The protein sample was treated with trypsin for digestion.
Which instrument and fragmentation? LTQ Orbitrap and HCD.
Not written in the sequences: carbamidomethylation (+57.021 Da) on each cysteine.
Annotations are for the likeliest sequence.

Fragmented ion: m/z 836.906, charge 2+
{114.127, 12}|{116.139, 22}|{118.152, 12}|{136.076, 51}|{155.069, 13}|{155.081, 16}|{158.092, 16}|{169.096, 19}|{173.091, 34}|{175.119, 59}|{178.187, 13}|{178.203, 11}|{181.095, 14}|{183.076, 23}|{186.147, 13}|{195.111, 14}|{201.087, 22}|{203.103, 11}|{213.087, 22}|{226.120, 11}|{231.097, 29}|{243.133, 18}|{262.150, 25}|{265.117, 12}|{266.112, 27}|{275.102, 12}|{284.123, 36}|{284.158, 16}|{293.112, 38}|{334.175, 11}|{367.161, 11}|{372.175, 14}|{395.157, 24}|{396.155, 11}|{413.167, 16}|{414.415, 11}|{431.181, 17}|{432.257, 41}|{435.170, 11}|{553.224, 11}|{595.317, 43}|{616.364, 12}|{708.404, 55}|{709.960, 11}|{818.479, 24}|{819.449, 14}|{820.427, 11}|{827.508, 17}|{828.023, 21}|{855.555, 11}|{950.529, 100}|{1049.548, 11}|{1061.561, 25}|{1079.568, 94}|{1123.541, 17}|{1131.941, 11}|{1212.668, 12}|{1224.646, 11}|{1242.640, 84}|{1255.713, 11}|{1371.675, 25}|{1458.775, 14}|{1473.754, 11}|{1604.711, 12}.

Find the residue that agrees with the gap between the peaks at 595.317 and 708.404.
A residue mass of 113.084, that of leucine or isoleucine (L/I), matches the observed gap of 113.087.

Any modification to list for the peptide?
No, none.

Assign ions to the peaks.
y1 at 175.119; y2 at 262.150; y4 at 432.257; y5 at 595.317; y6 at 708.404; y8 at 950.529; y9 at 1079.568; y10 at 1242.640; y11 at 1371.675; b2 at 201.087; b4 at 431.181; y1-NH3 at 158.092; y7-H2O at 819.449; y7-NH3 at 820.427; y9-H2O at 1061.561; y10-H2O at 1224.646; b2-H2O at 183.076; b3-H2O at 284.123; b4-H2O at 413.167; a2 at 173.091; internal-TE-CO at 203.103; internal-TE-H2O at 213.087; internal-TE at 231.097; internal-EI at 243.133; internal-EY-CO at 265.117; internal-EY-H2O at 275.102; internal-EY at 293.112; internal-LYG at 334.175; internal-EIE at 372.175; Imm-Y at 136.076

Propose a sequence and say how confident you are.
EATEYEIELYGISR
Conf.: near certain

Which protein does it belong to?
Tenascin (Tnc, Q80YX1), residues 1591 to 1604.

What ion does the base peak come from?
Identity of m/z 950.529: y8 - the last 8 residues (IELYGISR), charge 1+.

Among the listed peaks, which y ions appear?
y1, y2, y4, y5, y6, y8, y9, y10 and y11.

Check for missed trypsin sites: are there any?
Missed sites: 0.